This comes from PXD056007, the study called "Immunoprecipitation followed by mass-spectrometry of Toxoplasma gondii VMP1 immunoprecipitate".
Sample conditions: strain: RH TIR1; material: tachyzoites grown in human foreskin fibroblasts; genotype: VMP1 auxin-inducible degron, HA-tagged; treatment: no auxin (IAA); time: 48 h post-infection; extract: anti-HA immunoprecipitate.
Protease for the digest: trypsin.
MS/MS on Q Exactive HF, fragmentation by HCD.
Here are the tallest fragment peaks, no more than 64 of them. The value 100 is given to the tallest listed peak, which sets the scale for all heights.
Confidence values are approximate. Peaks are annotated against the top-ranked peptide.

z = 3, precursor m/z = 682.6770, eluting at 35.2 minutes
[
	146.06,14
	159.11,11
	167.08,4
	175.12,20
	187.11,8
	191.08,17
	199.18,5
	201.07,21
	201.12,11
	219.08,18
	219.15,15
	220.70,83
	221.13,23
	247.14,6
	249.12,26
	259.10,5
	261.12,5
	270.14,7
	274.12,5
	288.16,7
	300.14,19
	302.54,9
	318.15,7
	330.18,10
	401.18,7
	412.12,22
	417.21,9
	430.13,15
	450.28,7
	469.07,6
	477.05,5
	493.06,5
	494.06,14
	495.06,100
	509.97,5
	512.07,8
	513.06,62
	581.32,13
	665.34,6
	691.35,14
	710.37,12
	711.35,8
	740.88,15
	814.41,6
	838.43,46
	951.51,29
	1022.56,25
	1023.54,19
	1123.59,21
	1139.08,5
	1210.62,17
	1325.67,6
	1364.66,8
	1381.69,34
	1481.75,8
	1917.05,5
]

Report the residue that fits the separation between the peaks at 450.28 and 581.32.
Gap: 131.04 | Match: methionine (M) | Residue mass: 131.04

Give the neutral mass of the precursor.
Mass (neutral) 2045.009 Da, computed as (m/z − 1.00728) × 3.

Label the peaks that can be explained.
175.12 is y1 +R; 450.28 is y3 +FK; 581.32 is y4 +M; 710.37 is y5 +E; 838.43 is y6 +Q; 951.51 is y7 +I; 1022.56 is y8 +A; 1123.59 is y9 +T; 1210.62 is y10 +S; 1381.69 is y12 +GN; 691.35 is y12^2+; 740.88 is y13^2+ +V; 814.41 is y14^2+ +F; 219.08 is b2 +MS; 318.15 is b3 +V; 665.34 is b6 +TFV; 1364.66 is y12-17; 201.07 is b2-18; 300.14 is b3-18; 401.18 is b4-18; 191.08 is a2; 259.10 is int(GNS); 270.14 is int(SVT-18); 288.16 is int(SVT)

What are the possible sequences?
#1 MSVTFVGNSTAIQEMFKR (99%)

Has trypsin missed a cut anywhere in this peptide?
The number of missed sites is 1: after K17.